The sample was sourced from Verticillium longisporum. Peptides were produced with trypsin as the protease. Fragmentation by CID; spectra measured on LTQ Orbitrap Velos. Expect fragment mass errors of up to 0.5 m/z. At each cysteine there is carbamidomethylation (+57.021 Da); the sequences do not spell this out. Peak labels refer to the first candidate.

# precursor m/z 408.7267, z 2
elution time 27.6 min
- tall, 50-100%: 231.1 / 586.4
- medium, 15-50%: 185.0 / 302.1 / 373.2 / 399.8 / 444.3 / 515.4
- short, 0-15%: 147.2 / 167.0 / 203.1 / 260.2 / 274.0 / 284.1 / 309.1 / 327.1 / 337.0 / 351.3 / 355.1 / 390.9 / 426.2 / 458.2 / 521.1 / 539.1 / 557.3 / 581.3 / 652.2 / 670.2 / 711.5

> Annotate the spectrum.
147.2,y1 +K
260.2,y2 +L
444.3,y4 +AI
515.4,y5 +A
586.4,y6 +A
231.1,b2 +DD
302.1,b3 +A
557.3,b6 +AAI
670.2,b7 +L
284.1,b3-18
355.1,b4-18
539.1,b6-18
652.2,b7-18
203.1,a2
274.0,a3
373.2,y3 or b4
399.8,p-18^2+

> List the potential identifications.
DDAAAILK (very high, 99%)

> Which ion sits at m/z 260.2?
The signal at m/z 260.2 is annotated y2: the last 2 residues (LK), charge 1+.